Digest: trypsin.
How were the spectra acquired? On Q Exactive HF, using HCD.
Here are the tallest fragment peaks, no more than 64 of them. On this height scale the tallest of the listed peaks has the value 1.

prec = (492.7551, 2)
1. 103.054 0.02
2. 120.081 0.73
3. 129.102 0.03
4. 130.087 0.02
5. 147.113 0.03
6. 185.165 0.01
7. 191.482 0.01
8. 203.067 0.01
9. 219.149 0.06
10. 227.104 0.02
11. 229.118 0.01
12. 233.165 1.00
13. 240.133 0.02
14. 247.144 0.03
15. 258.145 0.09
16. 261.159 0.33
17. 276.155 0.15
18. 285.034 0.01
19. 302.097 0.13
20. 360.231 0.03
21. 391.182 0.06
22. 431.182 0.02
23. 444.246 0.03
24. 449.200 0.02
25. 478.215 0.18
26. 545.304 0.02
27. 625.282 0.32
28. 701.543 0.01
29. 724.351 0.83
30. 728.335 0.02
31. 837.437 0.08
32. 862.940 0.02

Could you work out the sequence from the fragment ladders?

Given a precursor m/z of 492.7551 and a charge of 2+, the neutral mass equals 983.496 Da.

For the y series, read from the C-terminus and start from water plus a proton (19.018):
y1 147.113: +128.095 = K
y2 276.155: +129.042 = E
y3 391.182: +115.027 = D
y4 478.215: +87.033 = S
y5 625.282: +147.067 = F
y6 724.351: +99.069 = V
y7 837.437: +113.086 = L/I
Last y ion to whole peptide (MH+): 147.07 = F

Reading the b ions from the N-terminus, with a proton (1.007) as the start:
b2 261.159: +260.152 = a gap (could be F + L/I, in either order)
b3 360.231: +99.072 = V

Matched peptide: FIVFSDEK. Calculated mass: 983.496 Da. Note that the steps do not separate L from I.

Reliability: 99%
Peak labels: y1 (147.113) | y2 (276.155) | y3 (391.182) | y4 (478.215) | y5 (625.282) | y6 (724.351) | y7 (837.437) | b2 (261.159) | b3 (360.231) | y1-H2O (129.102) | y1-NH3 (130.087) | y2-H2O (258.145) | a2 (233.165) | internal SD (203.067) | internal VF-CO (219.149) | internal VF (247.144) | internal VFSD (449.200) | imm F (120.081)